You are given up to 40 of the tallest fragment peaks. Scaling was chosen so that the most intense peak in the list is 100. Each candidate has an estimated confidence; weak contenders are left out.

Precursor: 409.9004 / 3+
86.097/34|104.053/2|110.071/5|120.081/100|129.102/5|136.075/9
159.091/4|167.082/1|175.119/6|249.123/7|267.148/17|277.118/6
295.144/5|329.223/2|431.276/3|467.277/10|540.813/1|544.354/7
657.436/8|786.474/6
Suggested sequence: FFFEIIQRK
ID confidence: about even
Other contenders: FFFEILQRK (about even)
These differ only by I and L, which have the same mass.
Observed mass: 1226.679 Da
Fragment matches (top candidate): 431.276 = y3; 544.354 = y4; 657.436 = y5; 329.223 = y5^2; 786.474 = y6; 467.277 = y7^2; 540.813 = y8^2; 295.144 = b2; 129.102 = y1-H2O; 267.148 = a2; 249.123 = int(FE-CO); 277.118 = int(FE); 86.097 = immonium L/I; 120.081 = immonium F

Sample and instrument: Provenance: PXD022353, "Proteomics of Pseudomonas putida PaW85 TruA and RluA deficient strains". The sample under study is from Pseudomonas putida KT2440. Sample details: strain: PaW85 (KT2440 isogenic); material: whole cells; genotype: rluA deletion; medium: M9 glucose + casamino acids; time: mid-log phase. Protease for the digest: trypsin. Tandem mass spectra were obtained on LTQ Orbitrap XL.